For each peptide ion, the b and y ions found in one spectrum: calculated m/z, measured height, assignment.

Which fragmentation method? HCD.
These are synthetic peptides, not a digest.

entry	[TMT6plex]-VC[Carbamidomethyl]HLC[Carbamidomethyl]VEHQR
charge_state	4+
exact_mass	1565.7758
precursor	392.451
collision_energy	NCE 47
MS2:
828.38	70 y6
739.41	40 b4
668.35	100 y5
626.33	560 b3
569.28	220 y4
489.27	1000 b2
440.24	400 y3
370.21	60 b4^2
329.24	1000 b1
313.67	390 b3^2
303.18	560 y2
220.62	120 y3^2
175.12	880 y1

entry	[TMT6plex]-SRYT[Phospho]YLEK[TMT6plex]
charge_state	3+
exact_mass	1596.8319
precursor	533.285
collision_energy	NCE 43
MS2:
781.47	190 y4
636.37	160 b3
618.40	530 y3
505.32	1000 y2
473.30	90 b2
376.28	900 y1
318.69	90 b3^2
317.20	110 b1
237.16	970 b2^2

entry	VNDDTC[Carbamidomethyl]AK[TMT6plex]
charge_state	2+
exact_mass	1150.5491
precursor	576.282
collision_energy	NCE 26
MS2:
938.45	660 y6
823.42	330 y5
776.29	50 b7
708.39	540 y4
705.25	50 b6
607.34	1000 y3
545.22	190 b5
526.75	290 y7^2
469.73	90 y6^2
447.31	750 y2
444.17	260 b4
376.28	710 y1
354.70	140 y4^2
329.15	260 b3
214.12	490 b2